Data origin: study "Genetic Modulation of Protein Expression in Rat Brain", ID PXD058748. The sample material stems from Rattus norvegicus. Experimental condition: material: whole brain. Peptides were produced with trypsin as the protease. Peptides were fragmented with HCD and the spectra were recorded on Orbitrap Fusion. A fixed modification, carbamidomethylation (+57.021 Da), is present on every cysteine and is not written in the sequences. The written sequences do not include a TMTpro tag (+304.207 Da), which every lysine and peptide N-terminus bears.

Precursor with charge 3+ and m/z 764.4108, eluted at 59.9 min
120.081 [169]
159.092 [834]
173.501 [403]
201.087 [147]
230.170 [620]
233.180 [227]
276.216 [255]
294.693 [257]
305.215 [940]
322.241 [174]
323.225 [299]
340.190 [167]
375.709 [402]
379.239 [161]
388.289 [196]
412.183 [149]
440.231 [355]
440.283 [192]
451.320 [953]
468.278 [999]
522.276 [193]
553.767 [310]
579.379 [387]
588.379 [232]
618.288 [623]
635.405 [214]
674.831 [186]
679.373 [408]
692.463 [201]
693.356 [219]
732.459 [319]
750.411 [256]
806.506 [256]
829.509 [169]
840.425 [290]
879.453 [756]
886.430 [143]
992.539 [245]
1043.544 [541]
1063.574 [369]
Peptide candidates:
1. AGMEFHEELHNLGAK (99%)
Mods: only the fixed ones
Chemical formula: C89[13C]14H161N23[15N]4O29S
Mass error: +3.5 ppm
Matched intensity: 32%
Bond coverage: 9 of 14
Protein: Inactive phospholipase C-like protein 1 (Plcl1, Q62688)
Observed mass: 2290.211 Da
Ions assigned:
ion	m/z
y1	451.320
y3	579.379
y4	692.463
y5	806.506
b4	693.356
b5	840.425
b7²⁺	553.767
b8²⁺	618.288
b9²⁺	674.831
immonium F	120.081
cleaved tag	305.215